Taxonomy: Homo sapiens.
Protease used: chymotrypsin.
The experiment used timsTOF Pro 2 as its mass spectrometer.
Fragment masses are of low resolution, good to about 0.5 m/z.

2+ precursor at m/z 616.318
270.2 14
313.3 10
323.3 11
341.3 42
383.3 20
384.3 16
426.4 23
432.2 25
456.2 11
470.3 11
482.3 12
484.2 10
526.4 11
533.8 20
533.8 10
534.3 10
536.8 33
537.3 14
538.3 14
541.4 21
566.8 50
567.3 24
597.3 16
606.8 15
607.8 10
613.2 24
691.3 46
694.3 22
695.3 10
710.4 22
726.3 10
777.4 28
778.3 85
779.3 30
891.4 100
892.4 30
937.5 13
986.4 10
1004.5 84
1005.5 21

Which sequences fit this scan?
{"VKLISSDGHEF": "firm, 99%"}

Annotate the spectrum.
m/z 432.2: y3
m/z 691.3: y6
m/z 778.3: y7
m/z 891.4: y8
m/z 1004.5: y9
m/z 566.8: y10++
m/z 341.3: b3
m/z 541.4: b5
m/z 937.5: b9
m/z 533.8: b10++
m/z 986.4: y9-H2O
m/z 323.3: b3-H2O
m/z 726.3: b7-NH3
m/z 313.3: a3
m/z 426.4: a4
m/z 779.3: y7 isotope
m/z 892.4: y8 isotope
m/z 1005.5: y9 isotope

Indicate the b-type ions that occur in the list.
b3, b5, b9 and b10.

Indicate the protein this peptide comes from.
Elongin-C (ELOC, Q15369), residues 19 to 29.